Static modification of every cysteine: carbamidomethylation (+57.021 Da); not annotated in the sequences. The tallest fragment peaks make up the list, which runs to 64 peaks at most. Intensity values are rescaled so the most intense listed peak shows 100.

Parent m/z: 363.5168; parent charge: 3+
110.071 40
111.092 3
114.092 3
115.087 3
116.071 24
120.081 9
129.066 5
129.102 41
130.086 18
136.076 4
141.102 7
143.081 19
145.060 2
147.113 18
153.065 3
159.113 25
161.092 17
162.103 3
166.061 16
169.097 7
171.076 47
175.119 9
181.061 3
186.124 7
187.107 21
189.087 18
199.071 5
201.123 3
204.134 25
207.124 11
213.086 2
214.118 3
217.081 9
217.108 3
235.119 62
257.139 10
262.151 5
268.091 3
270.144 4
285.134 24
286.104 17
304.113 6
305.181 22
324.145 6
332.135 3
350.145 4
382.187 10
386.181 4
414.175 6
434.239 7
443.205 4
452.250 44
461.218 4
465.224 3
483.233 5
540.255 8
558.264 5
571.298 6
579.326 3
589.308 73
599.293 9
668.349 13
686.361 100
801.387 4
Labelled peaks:
- y6, 686.361
- y5, 589.308
- PH internal, 235.119
- ST-H2O internal, 171.076
- y4, 452.250
- y1-H2O, 129.102
- imm H, 110.071
- a2, 159.113
- y2, 204.134
- HF internal, 285.134
- y3, 305.181
- b2, 187.107
- y1-NH3, 130.086
- y1, 147.113
- ST internal, 189.087
- ST-CO internal, 161.092
- STD-H2O internal, 286.104
- y6-H2O, 668.349
- PH-CO internal, 207.124
- PHF internal, 382.187
- HF-CO internal, 257.139
- imm F, 120.081
- TD internal, 217.081
- PHFTG internal, 540.255
- y2-H2O, 186.124
- b2-H2O, 169.097
- y4-H2O, 434.239
- STD internal, 304.113
- y5-H2O, 571.298
- PHFT internal, 483.233
- TD-H2O internal, 199.071
- DPH internal, 350.145
- b3-H2O, 270.144
- HFT internal, 386.181
- b8(2+), 443.205
- y7, 801.387
- DP internal, 213.086
Call: VSTDPHFTGK (firm, 99%)
Elemental formula: C48H73N13O16
Theoretical neutral mass: 1087.5298 Da
Bonds covered: 8 of 9
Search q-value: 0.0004

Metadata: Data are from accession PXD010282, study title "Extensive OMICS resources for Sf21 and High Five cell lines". Species in the dataset: Spodoptera frugiperda and Trichoplusia ni. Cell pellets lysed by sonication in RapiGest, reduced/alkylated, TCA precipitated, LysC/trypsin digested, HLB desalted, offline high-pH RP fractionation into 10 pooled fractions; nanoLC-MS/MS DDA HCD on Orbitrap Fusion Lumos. Conditions of this sample: strain: Sf21; material: cells; extract: tryptic peptides, high pH reversed-phase prefractionated; method: MaxQuant Andromeda peak list, HCD FTMS. Protein digestion was performed with trypsin. The peak lists were processed by MaxQuant, which moves fragments of known charge to their 1+ m/z.